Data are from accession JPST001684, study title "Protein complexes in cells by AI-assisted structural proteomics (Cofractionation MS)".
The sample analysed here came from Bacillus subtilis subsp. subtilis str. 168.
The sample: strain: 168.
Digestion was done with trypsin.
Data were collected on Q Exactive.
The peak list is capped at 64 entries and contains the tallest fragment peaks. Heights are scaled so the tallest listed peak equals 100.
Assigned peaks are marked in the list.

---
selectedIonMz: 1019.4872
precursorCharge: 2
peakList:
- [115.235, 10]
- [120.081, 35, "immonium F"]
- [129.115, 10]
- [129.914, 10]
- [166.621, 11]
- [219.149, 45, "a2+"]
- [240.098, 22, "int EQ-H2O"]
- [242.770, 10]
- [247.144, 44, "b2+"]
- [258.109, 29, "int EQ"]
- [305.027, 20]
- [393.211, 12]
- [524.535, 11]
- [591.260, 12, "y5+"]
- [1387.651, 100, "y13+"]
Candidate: FVEQFPTVEALADADEEK (possible)
Observed mass: 2036.960 Da